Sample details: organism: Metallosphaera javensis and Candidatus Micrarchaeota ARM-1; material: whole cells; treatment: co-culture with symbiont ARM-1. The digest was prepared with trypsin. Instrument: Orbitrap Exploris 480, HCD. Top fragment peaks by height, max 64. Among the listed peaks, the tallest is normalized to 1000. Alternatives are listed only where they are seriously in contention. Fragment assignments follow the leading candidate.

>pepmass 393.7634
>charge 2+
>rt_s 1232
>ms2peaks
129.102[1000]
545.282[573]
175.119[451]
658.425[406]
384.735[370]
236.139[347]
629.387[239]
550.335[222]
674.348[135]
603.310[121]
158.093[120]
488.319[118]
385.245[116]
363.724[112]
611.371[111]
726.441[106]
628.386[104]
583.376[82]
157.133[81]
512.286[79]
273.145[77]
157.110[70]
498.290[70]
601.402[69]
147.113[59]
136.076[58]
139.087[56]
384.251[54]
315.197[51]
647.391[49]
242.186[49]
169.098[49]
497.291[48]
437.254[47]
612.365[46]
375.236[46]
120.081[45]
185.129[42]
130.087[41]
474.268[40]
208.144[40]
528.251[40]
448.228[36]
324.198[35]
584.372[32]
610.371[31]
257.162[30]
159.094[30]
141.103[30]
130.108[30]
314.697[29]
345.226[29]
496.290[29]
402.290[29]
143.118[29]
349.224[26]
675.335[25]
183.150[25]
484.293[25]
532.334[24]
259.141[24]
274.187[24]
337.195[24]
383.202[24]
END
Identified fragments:
- y1, 175.119
- y3, 375.236
- y4, 488.319
- y5, 601.402
- y6, 658.425
- y1-H2O, 157.110
- y1-NH3, 158.093
- y2-NH3, 259.141
- y5-NH3, 584.372
- b2-NH3, 169.098
Top hit: KGILVTR (0.98)
Modifications: none | Molecular formula: C35H67N11O9 | Neutral mass: 785.512 Da | Order not fixed by the main ion series: V5-T6